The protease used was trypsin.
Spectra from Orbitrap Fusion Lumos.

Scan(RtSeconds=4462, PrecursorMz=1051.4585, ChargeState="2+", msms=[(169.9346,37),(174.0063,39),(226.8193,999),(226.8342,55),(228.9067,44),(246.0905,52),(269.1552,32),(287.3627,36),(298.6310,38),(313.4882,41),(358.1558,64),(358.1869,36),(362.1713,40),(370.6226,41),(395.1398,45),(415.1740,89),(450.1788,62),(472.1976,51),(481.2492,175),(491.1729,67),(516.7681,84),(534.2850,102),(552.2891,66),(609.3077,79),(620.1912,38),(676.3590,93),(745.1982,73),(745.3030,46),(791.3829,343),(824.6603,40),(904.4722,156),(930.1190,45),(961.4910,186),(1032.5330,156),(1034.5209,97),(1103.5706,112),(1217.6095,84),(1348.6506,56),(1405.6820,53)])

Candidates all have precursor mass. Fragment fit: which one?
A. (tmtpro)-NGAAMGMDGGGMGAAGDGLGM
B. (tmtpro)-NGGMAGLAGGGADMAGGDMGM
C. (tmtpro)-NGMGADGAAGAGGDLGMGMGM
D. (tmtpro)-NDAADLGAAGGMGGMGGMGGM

D

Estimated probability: 0.99
Peaks accounted for:
* 395.1398 = y4
* 534.2850 = b2
* 676.3590 = b4
* 791.3829 = b5
* 904.4722 = b6
* 961.4910 = b7
* 1032.5330 = b8
* 1103.5706 = b9
* 1217.6095 = b11
* 1348.6506 = b12
* 1405.6820 = b13
* 246.0905 = y3-H2O